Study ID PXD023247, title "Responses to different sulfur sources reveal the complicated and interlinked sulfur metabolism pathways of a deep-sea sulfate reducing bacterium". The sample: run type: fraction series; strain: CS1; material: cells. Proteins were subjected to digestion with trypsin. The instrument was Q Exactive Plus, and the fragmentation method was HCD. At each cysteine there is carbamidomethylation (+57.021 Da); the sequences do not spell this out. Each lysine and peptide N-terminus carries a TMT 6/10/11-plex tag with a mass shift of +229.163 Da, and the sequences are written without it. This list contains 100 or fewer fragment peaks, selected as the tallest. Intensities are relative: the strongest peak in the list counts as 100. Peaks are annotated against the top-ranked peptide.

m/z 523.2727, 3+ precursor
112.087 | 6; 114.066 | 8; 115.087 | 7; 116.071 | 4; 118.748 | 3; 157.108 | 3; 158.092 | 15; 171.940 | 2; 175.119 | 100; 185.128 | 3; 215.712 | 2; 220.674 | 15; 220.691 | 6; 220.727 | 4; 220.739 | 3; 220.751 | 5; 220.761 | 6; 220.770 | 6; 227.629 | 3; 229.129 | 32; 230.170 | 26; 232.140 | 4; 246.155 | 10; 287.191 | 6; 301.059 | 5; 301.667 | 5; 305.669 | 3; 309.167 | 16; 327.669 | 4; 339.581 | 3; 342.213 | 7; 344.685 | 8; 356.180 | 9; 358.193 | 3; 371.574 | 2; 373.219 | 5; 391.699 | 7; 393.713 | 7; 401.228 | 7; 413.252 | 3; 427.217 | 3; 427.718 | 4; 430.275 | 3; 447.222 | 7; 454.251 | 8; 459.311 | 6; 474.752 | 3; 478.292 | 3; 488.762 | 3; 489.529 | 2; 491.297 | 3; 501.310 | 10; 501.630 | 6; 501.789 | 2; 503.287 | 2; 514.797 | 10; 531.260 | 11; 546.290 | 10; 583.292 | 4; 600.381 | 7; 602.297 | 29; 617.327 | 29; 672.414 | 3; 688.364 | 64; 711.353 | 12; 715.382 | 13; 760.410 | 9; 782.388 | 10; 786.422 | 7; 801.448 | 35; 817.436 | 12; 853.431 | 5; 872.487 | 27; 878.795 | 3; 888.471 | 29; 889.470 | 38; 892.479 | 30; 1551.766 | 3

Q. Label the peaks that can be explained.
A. 175.119 (y1 +R), 246.155 (y2 +A), 454.251 (y4 +HA), 227.629 (y4^2), 583.292 (y5 +E), 327.669 (y6^2 +A), 711.353 (y7 +G), 356.180 (y7^2), 782.388 (y8 +A), 391.699 (y8^2), 853.431 (y9 +A), 427.217 (y9^2), 531.260 (b3 +N(+0.98)AD), 602.297 (b4 +A), 715.382 (b5 +L), 786.422 (b6 +A), 157.108 (y1-H2O), 158.092 (y1-NH3), 229.129 (y2-NH3), 474.752 (y10-H2O^2), 112.087 (imm. R-NH3), 230.170 (whole tag)

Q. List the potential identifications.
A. N(+0.98)ADALAAGAEHAAR
How sure: high

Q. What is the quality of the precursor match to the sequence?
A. From the calculated m/z, 523.2724, an error of +0.6 ppm follows.